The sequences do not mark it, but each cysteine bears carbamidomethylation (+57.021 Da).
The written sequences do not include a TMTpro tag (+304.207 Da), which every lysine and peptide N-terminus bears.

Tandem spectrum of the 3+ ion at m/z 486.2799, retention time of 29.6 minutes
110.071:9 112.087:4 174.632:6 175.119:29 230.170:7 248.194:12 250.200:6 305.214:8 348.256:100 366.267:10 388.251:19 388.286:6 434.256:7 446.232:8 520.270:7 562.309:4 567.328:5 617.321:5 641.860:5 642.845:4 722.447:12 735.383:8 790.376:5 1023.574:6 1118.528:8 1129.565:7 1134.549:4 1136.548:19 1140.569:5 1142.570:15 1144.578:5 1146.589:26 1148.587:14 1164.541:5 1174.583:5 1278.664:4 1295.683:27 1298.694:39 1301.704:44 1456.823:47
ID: EVSDKDR [85%]; else another sequence or form [15%]
Modifications: only the fixed ones
Precursor mass error: +0.0 ppm
Intensity explained: 22%
Backbone bonds with an ion: 3 of 6
Order not shown by the fragments: V2-D4, K5-D6
Annotated peaks:
- R-17 immonium, 112.087
- y1, 175.119
- cleaved tag, 305.214
- b1, 434.256
- b6^2+, 641.860
- y3, 722.447
- b4, 735.383
- y6, 1023.574
- precursor, 1456.823

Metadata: The sample analysed here came from Rattus norvegicus. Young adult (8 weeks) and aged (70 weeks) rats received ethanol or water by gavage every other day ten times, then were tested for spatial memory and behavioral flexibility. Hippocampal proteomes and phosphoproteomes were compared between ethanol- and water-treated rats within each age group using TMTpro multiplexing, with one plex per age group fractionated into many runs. Recorded for this sample: material: hippocampus; time: aged (70 weeks old at start); extract: phosphopeptide enrichment; tmt mix: ethanol gavage and water gavage rats; fraction: 5. Protein digestion was performed with trypsin. Tandem mass spectra were obtained on Q Exactive HF.